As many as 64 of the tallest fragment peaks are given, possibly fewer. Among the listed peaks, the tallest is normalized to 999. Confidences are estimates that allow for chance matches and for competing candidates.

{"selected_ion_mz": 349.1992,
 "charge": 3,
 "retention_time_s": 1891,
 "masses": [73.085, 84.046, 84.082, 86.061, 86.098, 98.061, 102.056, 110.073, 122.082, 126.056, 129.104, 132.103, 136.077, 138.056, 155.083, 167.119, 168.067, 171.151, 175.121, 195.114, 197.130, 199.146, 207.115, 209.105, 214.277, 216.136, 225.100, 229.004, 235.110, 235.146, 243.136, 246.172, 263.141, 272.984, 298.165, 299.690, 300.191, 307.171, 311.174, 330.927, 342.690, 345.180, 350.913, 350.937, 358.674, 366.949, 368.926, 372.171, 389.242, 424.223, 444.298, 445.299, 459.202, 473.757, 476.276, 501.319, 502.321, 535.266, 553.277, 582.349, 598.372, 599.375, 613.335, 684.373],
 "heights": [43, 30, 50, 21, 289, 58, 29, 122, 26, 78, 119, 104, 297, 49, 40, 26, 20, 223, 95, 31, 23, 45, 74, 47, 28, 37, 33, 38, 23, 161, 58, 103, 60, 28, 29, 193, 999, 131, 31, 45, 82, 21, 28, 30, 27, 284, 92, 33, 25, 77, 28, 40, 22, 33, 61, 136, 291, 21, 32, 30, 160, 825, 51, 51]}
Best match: VVYAHSKEL
Estimated confidence: 99%
Precursor error: +14.7 ppm | Matched intensity: 29% | Cleavages seen: 7 of 8 | Observed mass: 1044.576 Da
Fragment ions:
m/z 136.077: Y immonium
m/z 86.098: L/I immonium
m/z 171.151: a2
m/z 307.171: y5++
m/z 110.073: H immonium
m/z 132.103: y1
m/z 342.690: y6++
m/z 424.223: y7++
m/z 476.276: y4
m/z 243.136: y2-H2O
m/z 684.373: y6
m/z 613.335: y5
m/z 84.082: K-NH3 immonium
m/z 199.146: b2
m/z 372.171: int(YAH)
m/z 473.757: y8++
m/z 84.046: E-H2O immonium
m/z 298.165: y5-H2O++
m/z 102.056: E immonium
m/z 389.242: y3
m/z 459.202: int(YAHS)
m/z 345.180: int(SKE)

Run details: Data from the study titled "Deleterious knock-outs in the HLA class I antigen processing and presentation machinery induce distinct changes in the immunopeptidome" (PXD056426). This one is from Homo sapiens. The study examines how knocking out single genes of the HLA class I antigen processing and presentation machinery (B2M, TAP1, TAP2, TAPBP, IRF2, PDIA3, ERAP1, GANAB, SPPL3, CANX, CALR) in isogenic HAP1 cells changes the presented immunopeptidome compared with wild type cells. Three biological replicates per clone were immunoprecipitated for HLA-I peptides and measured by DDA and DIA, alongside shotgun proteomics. Sample details: strain: HAP1; material: cultured cells; extract: HLA class I immunopeptides (W6/32 immunoprecipitation). The workflow contained no protease digestion step. Measured on Q Exactive HF (HCD).